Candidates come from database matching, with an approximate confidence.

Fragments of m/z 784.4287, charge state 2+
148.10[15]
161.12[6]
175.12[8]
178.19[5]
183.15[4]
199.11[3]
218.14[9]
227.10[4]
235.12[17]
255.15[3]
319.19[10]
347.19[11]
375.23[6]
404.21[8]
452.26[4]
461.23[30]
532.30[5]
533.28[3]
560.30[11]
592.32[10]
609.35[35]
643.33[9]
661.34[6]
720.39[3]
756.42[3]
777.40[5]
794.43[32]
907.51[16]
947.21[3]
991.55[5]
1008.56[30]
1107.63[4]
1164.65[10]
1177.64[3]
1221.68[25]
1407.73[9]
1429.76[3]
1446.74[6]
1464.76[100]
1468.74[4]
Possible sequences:
  [+32.0564]-AGGEGGVTLGQPHLSR, probability 90%
Elemental formula: C66H106[2H]4N22O22
Precursor mass error: +0.8 ppm
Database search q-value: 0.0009
Taxon: Mus musculus
Observed mass: 1566.843 Da
Stretches of unproven order: G10-Q11, P12-H13, L14-S15
Labelled peaks: y1 175.12, y3 375.23, y5 609.35, y7 794.43, y8 907.51, y9 1008.56, y10 1107.63, y11 1164.65, y12 1221.68, y14 1407.73, y15 1464.76, b2 161.12, b3 218.14, b4 347.19, b5 404.21, b6 461.23, b7 560.30, b8 661.34, y5-NH3 592.32, y7-NH3 777.40, y15-H2O 1446.74, b8-H2O 643.33, b9-H2O 756.42, a4 319.19, a7 532.30, internal PH 235.12

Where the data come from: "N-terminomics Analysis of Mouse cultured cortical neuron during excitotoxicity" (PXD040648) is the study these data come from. Derived from Mus musculus. Digestion was done with trypsin. Instrument and fragmentation method: LTQ Orbitrap, HCD.